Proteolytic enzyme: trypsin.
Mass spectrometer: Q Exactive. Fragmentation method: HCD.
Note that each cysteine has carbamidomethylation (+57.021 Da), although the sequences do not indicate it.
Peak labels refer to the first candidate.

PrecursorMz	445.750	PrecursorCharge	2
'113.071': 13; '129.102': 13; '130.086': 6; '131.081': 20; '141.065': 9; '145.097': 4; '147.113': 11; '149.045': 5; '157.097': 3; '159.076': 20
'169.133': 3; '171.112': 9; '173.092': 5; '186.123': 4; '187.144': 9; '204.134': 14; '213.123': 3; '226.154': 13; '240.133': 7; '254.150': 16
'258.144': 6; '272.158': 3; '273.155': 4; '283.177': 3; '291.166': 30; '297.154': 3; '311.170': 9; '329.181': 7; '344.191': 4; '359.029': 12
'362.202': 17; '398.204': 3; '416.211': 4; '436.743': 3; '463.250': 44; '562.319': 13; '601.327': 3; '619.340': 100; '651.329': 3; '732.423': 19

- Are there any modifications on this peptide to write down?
  No reportable modification.

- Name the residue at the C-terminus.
  Lysine, symbol K.

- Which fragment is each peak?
  147.113: y1+ +K, 204.134: y2+ +G, 291.166: y3+ +S, 362.202: y4+ +A, 463.250: y5+ +T, 562.319: y6+ +V, 619.340: y7+ +G, 732.423: y8+ +I, 159.076: b2+ +GT, 272.158: b3+ +I, 329.181: b4+ +G, 129.102: y1-H2O+, 130.086: y1-NH3+, 186.123: y2-H2O+, 273.155: y3-H2O+, 344.191: y4-H2O+, 601.327: y7-H2O+, 141.065: b2-H2O+, 254.150: b3-H2O+, 311.170: b4-H2O+, 131.081: a2+, 436.743: precursor-H2O++, 145.097: int(TA-CO), 157.097: int(GV), 171.112: int(IG), 173.092: int(TA), 240.133: int(GVT-H2O), 258.144: int(GVT)

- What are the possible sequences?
  GTIGVTASGK - confident, 99%